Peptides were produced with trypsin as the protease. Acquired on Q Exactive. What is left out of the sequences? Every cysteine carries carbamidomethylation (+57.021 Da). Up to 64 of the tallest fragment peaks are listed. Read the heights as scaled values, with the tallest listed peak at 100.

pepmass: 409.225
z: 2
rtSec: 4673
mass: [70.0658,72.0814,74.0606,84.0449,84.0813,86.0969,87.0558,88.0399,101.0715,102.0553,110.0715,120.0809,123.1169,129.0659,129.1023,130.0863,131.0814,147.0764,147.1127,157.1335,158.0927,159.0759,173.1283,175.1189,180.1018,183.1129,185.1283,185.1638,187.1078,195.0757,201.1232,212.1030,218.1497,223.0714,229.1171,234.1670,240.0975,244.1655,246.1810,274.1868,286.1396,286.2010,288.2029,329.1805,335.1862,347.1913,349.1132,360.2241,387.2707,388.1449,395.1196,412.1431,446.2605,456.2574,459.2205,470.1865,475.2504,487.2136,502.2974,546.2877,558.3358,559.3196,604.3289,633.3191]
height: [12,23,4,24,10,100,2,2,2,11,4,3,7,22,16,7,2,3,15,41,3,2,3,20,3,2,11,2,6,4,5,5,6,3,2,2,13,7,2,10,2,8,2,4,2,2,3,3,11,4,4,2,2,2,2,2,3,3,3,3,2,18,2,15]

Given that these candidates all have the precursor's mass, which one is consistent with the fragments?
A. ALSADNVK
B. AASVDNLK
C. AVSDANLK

Final answer: A, ALSADNVK. Matched b and y ions per candidate: 7 for A, 2 for B and 1 for C.

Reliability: very high, 99%
Peak identities: 72.08 immonium V, 84.08 immonium K-NH3, 86.10 immonium L/I, 87.06 immonium N, 88.04 immonium D, 129.10 y1-H2O, 130.09 y1-NH3, 131.08 internal-SA-CO, 147.11 y1, 157.13 a2, 159.08 internal-SA, 173.13 internal-LS-CO, 183.11 internal-LS-H2O, 185.13 b2, 201.12 internal-LS, 244.17 a3, 246.18 y2, 360.22 y3, 388.14 internal-SADN, 475.25 y4, 546.29 y5, 633.32 y6